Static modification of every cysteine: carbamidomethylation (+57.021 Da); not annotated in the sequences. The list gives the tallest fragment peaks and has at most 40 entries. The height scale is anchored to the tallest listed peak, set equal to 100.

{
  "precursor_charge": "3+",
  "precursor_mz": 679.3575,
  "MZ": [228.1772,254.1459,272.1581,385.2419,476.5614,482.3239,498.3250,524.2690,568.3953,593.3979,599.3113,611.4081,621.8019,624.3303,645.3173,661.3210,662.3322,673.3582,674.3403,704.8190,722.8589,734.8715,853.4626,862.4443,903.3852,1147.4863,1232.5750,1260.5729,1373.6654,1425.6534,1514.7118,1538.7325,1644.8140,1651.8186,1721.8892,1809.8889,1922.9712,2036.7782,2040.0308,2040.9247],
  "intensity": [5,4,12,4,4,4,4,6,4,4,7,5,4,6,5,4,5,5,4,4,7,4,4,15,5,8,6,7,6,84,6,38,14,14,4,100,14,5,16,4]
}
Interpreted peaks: y(5) = 524.2690, y(6) = 661.3210, y(13) = 1425.6534, y(14) = 1538.7325, y(15) = 1651.8186, y(17) = 1809.8889, y(18) = 1922.9712, b(4) = 385.2419, b(5) = 498.3250, b(6) = 611.4081, b(6)-H2O = 593.3979, precursor-H2O 3+ = 673.3582, int LSA = 272.1581
Peptide call: LLSALLPAEHCGIHTGSLF
Assignment confidence: 90%
Mods: only the fixed ones; Calculated mass: 2035.0561 Da; Bonds covered: 7 of 18; Protein: Serine (or cysteine) peptidase inhibitor, clade A (alpha-1 antiproteinase, antitrypsin), member 16 (Serpina16, D3Z660); Location: 116-134

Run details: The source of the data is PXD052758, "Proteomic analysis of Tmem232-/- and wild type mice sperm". Sample source (organism): Mus musculus. Experimental condition: material: sperm from caudal epididymis; time: 8 weeks old; multiplexed genotypes: Tmem232 knockout and wild type. Protease: trypsin. Instrument = timsTOF Pro. Fragments with a clear isotope pattern were recalculated as singly charged ions.